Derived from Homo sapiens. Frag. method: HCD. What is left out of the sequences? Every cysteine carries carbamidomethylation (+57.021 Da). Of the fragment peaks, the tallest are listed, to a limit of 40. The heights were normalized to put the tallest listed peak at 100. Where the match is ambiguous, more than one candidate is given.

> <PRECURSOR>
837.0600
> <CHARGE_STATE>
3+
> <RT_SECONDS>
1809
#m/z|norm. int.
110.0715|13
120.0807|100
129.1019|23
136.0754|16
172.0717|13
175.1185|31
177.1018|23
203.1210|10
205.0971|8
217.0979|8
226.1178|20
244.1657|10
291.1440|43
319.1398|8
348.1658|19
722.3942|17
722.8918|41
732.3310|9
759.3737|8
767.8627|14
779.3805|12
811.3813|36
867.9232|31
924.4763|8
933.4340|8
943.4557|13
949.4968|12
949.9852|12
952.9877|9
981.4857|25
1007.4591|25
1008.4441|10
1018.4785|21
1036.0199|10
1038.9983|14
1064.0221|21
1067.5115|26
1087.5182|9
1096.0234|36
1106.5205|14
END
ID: GGGFGGDGGLLSGNEKVTM(ox)QNLNDR [99%]
Mods: oxidation on M19
Precursor error: -3.2 ppm
Explained intensity: 66%
Backbone bonds with an ion: 13 of 24
From protein: Keratin, type I cytoskeletal 10 (KRT10, P13645)
Order not shown by the fragments: G13-K16, T18-M19, Q20-D24
Ion assignments:
120.0807: F immonium
172.0717: b3
175.1185: y1
177.1018: internal-GF-CO
205.0971: internal-GF
291.1440: a4
319.1398: b4
759.3737: y6
767.8627: y13++
779.3805: y14-CH4SO++
811.3813: y14++
867.9232: y15++
924.4763: y16++
943.4557: y8-CH4SO
981.4857: y18++
1007.4591: y8
1038.9983: y19++
1064.0221: y21-CH4SO++
1067.5115: y20++
1087.5182: y21-NH3++
1096.0234: y21++
1106.5205: y9